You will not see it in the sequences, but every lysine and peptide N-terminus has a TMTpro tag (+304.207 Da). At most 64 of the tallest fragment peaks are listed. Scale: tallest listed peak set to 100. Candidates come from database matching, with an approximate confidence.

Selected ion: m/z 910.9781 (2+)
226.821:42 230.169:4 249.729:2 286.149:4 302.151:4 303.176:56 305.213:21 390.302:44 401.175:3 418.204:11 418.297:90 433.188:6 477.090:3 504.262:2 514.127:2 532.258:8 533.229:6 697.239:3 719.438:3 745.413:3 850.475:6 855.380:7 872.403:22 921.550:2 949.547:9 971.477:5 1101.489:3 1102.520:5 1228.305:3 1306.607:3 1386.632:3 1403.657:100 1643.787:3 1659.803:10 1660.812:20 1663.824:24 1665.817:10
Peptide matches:
#1 IPGFMVPLEDDQR, 0.99
Modified residues: only the fixed ones
Chemical formula: C75[13C]7H130N18[15N]2O24S
Error: -2.6 ppm
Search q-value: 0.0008
Observed mass: 1819.942 Da
Explained peaks: 303.176 = y_2, 418.204 = y_3, 533.229 = y_4, 872.403 = y_7, 971.477 = y_8, 1102.520 = y_9, 1306.607 = y_11, 1403.657 = y_12, 418.297 = b_1, 719.438 = b_4, 850.475 = b_5, 949.547 = b_6, 286.149 = y_2-17, 401.175 = y_3-17, 855.380 = y_7-17, 1386.632 = y_12-17, 390.302 = a_1, 921.550 = a_6, 302.151 = PGF internal, 433.188 = PGFM internal, 532.258 = PGFMV internal, 305.213 = intact tag

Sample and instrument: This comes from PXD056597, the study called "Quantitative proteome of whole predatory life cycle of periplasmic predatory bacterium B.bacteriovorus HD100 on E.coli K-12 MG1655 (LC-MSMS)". The sample originates from Bdellovibrio bacteriovorus HD100. Sample details: strain: HD100 and K-12 MG1655; material: cell pellet; genotype: wild type; medium: Ca/HEPES buffer. For digestion, trypsin was used. Acquisition instrument: Orbitrap Fusion Lumos.